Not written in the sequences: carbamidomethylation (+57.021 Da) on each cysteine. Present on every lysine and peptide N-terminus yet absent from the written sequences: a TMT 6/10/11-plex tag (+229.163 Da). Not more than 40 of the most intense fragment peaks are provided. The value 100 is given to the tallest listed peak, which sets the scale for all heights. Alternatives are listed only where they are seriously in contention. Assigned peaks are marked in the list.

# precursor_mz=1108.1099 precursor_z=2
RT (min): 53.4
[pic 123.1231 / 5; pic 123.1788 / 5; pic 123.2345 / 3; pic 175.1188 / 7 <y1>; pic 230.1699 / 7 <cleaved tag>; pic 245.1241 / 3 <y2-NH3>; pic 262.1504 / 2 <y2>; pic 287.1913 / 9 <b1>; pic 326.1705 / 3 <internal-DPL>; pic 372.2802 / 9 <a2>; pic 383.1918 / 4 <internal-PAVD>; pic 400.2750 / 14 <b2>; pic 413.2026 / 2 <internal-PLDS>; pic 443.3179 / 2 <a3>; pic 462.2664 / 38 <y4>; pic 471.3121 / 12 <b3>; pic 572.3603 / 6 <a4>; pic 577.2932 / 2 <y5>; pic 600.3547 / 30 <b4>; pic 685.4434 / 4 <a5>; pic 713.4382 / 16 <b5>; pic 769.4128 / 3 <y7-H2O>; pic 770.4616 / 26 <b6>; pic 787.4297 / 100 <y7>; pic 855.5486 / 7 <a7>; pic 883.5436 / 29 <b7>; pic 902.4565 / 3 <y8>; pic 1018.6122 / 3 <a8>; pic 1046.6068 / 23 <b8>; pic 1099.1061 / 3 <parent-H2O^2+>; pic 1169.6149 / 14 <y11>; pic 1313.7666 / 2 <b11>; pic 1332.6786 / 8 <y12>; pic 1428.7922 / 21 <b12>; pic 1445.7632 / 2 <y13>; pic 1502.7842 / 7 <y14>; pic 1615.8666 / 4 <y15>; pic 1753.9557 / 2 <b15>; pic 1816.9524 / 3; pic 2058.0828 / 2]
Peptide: GIAELGIYPAVDPLDSISR - 99%
Modifications: only the fixed ones
Theoretical neutral mass: 2214.2099 Da
Precursor mass error: -2.1 ppm
Intensity explained: 96%
Bond coverage: 14 of 18
Precursor neutral mass: 2214.205 Da
Stretches of unproven order: P9-V11, P13-L14, S16-I17

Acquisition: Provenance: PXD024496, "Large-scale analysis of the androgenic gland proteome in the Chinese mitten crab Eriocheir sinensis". Sample source (organism): Eriocheir sinensis. Proteome profiling of the androgenic gland of the Chinese mitten crab, part of a genome project that combined multiple omics to study sexual development. Androgenic gland samples from three crabs were analysed with no experimental groups. Experimental condition: material: androgenic gland. Digested with trypsin. Spectra were recorded on Q Exactive HF using HCD fragmentation.